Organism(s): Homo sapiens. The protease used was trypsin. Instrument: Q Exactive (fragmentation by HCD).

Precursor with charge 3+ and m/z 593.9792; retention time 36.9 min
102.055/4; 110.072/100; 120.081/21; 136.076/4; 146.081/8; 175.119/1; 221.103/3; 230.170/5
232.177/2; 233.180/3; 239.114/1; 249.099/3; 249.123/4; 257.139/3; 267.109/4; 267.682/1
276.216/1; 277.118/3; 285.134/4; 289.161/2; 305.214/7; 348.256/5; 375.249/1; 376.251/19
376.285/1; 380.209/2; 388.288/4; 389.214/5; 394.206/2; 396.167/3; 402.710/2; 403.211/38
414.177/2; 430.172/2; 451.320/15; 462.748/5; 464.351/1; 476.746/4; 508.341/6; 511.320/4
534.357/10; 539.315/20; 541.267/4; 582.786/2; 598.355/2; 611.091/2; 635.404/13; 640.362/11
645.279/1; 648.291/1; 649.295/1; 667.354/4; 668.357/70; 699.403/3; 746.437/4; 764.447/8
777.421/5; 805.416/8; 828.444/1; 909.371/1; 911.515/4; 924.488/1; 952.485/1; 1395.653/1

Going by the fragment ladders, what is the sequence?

The precursor ion at m/z 593.9792 carries charge 3+, so its neutral mass is 1778.916 Da.

y ladder (C-terminus first), start = water + proton (19.018):
y1 451.320: +432.302 = K(+304.21)
y2 598.355: +147.035 = M(+15.99)
y3 699.403: +101.048 = T
y4 828.444: +129.041 = E
Difference between MH+ and the last y ion: 951.48 = an unresolved gap

The b ions, taken from the N-terminus, build up from a proton (1.007):
b1 376.251: +375.244 = A with the terminal +304.21
b2 539.315: +163.064 = Y
b3 668.357: +129.042 = E
b4 805.416: +137.059 = H
b5 952.485: +147.069 = F

It matches [TMTpro]-AYEHFETM[Oxidation]K[TMTpro], which is 1778.916 Da by calculation.

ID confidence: confident, 99%
Annotated peaks: 110.072 -> H immonium; 668.357 -> b3; 403.211 -> b4^2; 120.081 -> F immonium; 539.315 -> b2; 376.251 -> b1; 451.320 -> y1; 635.404 -> y3-CH4SO; 640.362 -> a3; 534.357 -> y2-CH4SO; 764.447 -> y4-CH4SO; 805.416 -> b4; 305.214 -> intact tag; 348.256 -> a1; 777.421 -> a4; 285.134 -> internal HF; 911.515 -> y5-CH4SO; 267.109 -> internal EH; 511.320 -> a2; 102.055 -> E immonium; 136.076 -> Y immonium; 541.267 -> b6^2; 476.746 -> b5^2; 249.123 -> internal FE-CO; 257.139 -> internal HF-CO; 277.118 -> internal FE; 249.099 -> internal EH-H2O; 699.403 -> y3; 396.167 -> internal EHF-H2O; 598.355 -> y2; 430.172 -> internal YEH; 414.177 -> internal EHF; 582.786 -> b7-H2O^2; 394.206 -> b4-H2O^2; 828.444 -> y4; 239.114 -> internal EH-CO; 952.485 -> b5; 924.488 -> a5